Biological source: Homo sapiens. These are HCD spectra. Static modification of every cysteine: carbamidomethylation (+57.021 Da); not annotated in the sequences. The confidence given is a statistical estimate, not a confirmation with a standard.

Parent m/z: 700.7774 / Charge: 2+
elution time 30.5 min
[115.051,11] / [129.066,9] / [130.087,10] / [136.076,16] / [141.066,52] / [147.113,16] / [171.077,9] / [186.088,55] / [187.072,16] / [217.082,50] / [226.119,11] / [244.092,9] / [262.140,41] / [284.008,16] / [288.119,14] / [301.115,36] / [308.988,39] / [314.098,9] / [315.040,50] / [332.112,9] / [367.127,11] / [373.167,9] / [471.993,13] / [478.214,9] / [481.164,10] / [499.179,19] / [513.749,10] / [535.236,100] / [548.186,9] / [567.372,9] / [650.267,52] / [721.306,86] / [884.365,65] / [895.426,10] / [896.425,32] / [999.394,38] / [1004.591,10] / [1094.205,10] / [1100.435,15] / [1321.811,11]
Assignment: GGADTDYADGSEDK, 99%
Monoisotopic mass: 1399.5375 Da | Matched intensity: 68% | Backbone bonds with an ion: 11 of 13 | Protein: Amyloid-beta precursor protein (APP, P05067) | Protein positions: 211-224 | Protein's organism: Homo sapiens | Observed mass: 1399.540 Da
Identified fragments: b2+ (115.051), internal GA (129.066), y1-NH3+ (130.087), imm(Y) (136.076), y1+ (147.113), b3+ (186.088), internal AD (187.072), internal DT (217.082), internal GAD (244.092), y2+ (262.140), internal ADT (288.119), b4+ (301.115), internal DTD-H2O (314.098), internal DTD (332.112), y4+ (478.214), b6-H2O+ (499.179), y5+ (535.236), y6+ (650.267), y7+ (721.306), y8+ (884.365), y9+ (999.394), y10+ (1100.435)